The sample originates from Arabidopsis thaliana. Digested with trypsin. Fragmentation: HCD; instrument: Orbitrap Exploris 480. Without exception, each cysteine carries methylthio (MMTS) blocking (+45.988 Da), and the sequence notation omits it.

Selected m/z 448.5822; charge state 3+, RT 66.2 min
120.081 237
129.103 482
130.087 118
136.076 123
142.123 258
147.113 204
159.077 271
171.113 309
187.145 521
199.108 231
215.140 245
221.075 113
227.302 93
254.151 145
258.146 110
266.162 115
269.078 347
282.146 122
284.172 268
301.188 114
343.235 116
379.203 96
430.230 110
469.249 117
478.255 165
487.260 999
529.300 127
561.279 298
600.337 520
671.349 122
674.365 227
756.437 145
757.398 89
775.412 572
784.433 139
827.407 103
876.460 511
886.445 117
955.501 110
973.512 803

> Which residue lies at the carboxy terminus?
The residue is lysine (K).

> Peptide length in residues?
It contains 12 residues.

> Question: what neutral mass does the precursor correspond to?
1342.725 Da, obtained as 3 × (m/z − 1.00728).

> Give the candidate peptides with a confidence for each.
* ITGVPTTINYHK 0.99

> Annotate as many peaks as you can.
129.103 y1-H2O | 130.087 y1-NH3 | 136.076 imm Y | 147.113 y1 | 159.077 int. TG | 171.113 int. PT-CO | 187.145 a2 | 199.108 int. PT | 215.140 b2 | 254.151 b3-H2O | 258.146 int. TGV | 266.162 y2-H2O | 284.172 y2 | 379.203 y6-H2O 2+ | 430.230 int. TTIN | 478.255 y8-H2O 2+ | 487.260 y8 2+ | 561.279 y4 | 674.365 y5 | 757.398 y6-H2O | 775.412 y6 | 876.460 y7 | 955.501 y8-H2O | 973.512 y8

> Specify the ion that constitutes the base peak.
The ion y8 2+ gives the peak at m/z 487.260; it corresponds to the last 8 residues (PTTINYHK), charge 2+.

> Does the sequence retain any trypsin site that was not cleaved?
Missed cleavages: none.

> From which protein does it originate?
Biotin carboxylase, chloroplastic (CAC2, O04983), residues 484 to 495 (shared; other genes: 4).

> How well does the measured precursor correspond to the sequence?
Computed m/z 448.5821, giving +0.2 ppm error.